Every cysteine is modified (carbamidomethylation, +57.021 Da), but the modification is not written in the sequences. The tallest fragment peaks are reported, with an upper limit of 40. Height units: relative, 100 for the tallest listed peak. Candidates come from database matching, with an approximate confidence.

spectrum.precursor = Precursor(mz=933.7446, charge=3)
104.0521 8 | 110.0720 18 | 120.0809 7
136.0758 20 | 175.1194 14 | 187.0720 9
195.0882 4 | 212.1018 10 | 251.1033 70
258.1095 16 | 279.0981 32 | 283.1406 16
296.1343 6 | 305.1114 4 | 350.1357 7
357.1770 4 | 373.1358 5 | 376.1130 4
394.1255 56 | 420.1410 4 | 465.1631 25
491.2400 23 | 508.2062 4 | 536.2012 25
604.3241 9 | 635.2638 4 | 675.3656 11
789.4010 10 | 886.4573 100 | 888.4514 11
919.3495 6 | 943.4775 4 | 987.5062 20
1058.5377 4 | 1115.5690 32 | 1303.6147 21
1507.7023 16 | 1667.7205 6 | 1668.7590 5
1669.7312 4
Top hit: DYDAAVMATGHCGFGMGATPNAIANMR
Chance of being right: 99%
Close rivals: n/a
Modifications: only the fixed ones
Precursor mass error: +3.1 ppm
Share of listed intensity explained: 94%
Cleavages seen: 17 of 26
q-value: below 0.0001
Source protein: Sodium/glutamate symporter (gltS, A0A0B7GUP9)
Protein positions: 328-354
Neutral mass: 2798.212 Da
Residues the ladder does not order: D1-Y2, M7-H11, G13-F14, G15-M16, A24-M26
Fragment matches:
M immonium	104.0521
H immonium	110.0720
F immonium	120.0809
Y immonium	136.0758
y1	175.1194
int(DA)	187.0720
int(GH)	195.0882
int(PN)	212.1018
a2	251.1033
int(DAA)	258.1095
b2	279.0981
int(PNA)	283.1406
int(TGH)	296.1343
int(YDA)	350.1357
int(DAAV)	357.1770
b3-H2O	376.1130
b3	394.1255
b4	465.1631
y4	491.2400
a5	508.2062
b5	536.2012
y5	604.3241
b6	635.2638
y6	675.3656
y7	789.4010
y8	886.4573
y9	987.5062
y10	1058.5377
y11	1115.5690
y13	1303.6147
y15	1507.7023
y16	1667.7205

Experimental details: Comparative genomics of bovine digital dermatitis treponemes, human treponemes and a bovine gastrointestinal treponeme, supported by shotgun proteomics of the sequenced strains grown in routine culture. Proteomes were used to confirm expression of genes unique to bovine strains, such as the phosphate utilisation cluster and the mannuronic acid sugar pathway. Sample details: material: cell pellet. Protease for the digest: trypsin. Run on Q Exactive.